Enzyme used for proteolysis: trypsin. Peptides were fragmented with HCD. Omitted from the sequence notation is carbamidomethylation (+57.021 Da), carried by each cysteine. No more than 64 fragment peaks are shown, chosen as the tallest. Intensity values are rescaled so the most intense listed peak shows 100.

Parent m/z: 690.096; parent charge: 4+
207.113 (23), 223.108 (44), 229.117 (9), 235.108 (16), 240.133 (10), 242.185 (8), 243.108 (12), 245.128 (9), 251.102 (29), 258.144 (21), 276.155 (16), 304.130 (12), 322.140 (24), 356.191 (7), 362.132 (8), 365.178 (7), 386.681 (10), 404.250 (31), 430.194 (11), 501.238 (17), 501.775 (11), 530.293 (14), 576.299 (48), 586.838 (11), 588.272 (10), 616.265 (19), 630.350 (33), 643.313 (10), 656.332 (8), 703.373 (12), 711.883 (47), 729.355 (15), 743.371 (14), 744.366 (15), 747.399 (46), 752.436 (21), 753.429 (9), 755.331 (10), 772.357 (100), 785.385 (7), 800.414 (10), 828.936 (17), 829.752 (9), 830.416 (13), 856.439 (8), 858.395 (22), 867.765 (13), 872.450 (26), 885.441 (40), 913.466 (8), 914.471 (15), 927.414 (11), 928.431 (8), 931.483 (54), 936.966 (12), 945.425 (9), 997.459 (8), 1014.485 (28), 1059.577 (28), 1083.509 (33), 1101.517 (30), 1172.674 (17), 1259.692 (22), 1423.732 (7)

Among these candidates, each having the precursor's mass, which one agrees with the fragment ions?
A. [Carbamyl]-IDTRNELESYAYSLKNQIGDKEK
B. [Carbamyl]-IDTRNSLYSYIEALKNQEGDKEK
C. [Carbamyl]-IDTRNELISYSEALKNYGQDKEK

Choice A, [Carbamyl]-IDTRNELESYAYSLKNQIGDKEK.

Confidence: almost certain
Marked peaks:
772.357  b6
931.483  y8
576.299  y5
711.883  y12^2+
747.399  y13^2+
223.108  int SY-CO
885.441  b7
630.350  y11^2+
1083.509  b9-H2O
404.250  y3
1101.517  b9
251.102  int SY
1014.485  b8
1059.577  y9
872.450  y15^2+
322.140  int SYA
207.113  int YA-CO
1259.692  y11
258.144  y2-H2O
828.936  y14^2+
501.238  int TRNE
235.108  int YA
276.155  y2
744.366  a6
530.293  y9^2+
867.765  y22^3+
243.108  int NQ
703.373  y12-NH3^2+
936.966  y16^2+
304.130  int SYA-H2O
586.838  y10^2+
430.194  int GDKE
755.331  b6-NH3
800.414  y7-NH3
643.313  b5
386.681  b6^2+
913.466  y8-H2O
242.185  int LK
997.459  b8-NH3
356.191  int NQI
785.385  b20^3+